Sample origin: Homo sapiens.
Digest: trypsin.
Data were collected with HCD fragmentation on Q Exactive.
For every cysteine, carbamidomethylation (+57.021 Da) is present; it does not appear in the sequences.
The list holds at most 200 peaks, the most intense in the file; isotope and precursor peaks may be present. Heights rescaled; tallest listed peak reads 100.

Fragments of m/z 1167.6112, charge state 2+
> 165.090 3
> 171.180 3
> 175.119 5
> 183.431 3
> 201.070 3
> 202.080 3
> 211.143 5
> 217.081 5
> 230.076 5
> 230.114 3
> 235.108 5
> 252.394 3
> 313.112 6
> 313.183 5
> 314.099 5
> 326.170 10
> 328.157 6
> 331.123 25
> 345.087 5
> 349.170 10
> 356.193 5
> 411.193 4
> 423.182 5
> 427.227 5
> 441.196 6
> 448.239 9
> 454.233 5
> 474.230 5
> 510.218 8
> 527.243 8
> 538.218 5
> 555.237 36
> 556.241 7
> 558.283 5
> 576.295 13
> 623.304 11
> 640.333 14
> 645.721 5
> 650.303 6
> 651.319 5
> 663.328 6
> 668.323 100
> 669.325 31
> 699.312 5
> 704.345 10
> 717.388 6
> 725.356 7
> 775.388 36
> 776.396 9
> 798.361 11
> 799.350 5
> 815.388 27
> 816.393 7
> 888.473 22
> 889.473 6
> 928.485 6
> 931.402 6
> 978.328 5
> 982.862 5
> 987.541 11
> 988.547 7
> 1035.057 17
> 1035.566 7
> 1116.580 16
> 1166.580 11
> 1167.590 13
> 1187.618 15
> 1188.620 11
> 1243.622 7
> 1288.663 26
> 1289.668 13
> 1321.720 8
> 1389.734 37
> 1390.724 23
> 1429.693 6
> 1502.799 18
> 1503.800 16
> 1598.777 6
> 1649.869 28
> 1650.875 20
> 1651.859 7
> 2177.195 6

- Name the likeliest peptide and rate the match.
  QITDNIFLTTAEVIAQQVSDK 99%

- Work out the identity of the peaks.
    202.080 internal-DN-CO
  217.081 internal-TD
  230.076 internal-DN
  313.112 internal-TDN-H2O
  313.183 internal-IAQ
  326.170 b3-NH3
  328.157 internal-AQQ
  331.123 internal-TDN
  349.170 y3
  356.193 internal-QQV
  427.227 internal-AQQV
  441.196 b4-NH3
  448.239 y4
  555.237 b5-NH3
  556.241 b5-NH3 isotope
  558.283 y5-H2O
  576.295 y5
  668.323 b6-NH3
  669.325 b6-NH3 isotope
  704.345 y6
  775.388 y7
  776.396 y7 isotope
  815.388 b7-NH3
  816.393 b7-NH3 isotope
  888.473 y8
  889.473 y8 isotope
  928.485 b8-NH3
  987.541 y9
  988.547 y9 isotope
  1116.580 y10
  1187.618 y11
  1188.620 y11 isotope
  1288.663 y12
  1289.668 y12 isotope
  1389.734 y13
  1429.693 b13-NH3
  1502.799 y14
  1503.800 y14 isotope
  1649.869 y15
  1650.875 y15 isotope

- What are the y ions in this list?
  y3, y4, y5, y6, y7, y8, y9, y10, y11, y12, y13, y14 and y15.